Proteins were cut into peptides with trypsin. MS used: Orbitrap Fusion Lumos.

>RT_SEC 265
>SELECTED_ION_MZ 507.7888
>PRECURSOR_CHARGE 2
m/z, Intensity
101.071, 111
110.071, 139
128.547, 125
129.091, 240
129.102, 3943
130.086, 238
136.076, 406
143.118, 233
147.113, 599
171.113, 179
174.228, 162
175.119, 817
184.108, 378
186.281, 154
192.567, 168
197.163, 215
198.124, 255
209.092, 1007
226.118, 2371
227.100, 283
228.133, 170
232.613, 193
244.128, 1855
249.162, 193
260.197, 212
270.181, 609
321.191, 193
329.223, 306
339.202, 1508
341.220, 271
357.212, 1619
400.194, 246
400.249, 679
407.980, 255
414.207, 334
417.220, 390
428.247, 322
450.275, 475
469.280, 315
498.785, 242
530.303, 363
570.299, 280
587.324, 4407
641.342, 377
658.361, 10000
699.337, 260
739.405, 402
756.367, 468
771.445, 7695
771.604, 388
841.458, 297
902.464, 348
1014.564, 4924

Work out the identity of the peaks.
immonium Q = 101.071, internal GL-CO = 143.118, internal GL = 171.113, y1 = 175.119, b2-H2O = 226.118, b2-NH3 = 227.100, internal LN = 228.133, b2 = 244.128, b3-H2O = 339.202, b3 = 357.212, y3-NH3 = 400.194, y3 = 417.220, b4 = 428.247, y8^2+ = 450.275, precursor-H2O^2+ = 498.785, y4 = 530.303, y5-NH3 = 570.299, y5 = 587.324, y6 = 658.361, y7 = 771.445, precursor = 1014.564

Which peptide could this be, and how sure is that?
#1 DKLAGLNQR (99%)

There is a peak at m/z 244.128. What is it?
Peak at m/z 244.128, assigned b2: the first 2 residues (DK), charge 1+.

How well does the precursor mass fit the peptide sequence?
Expected m/z 507.7882; deviation +1.2 ppm.

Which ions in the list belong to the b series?
b2, b3 and b4.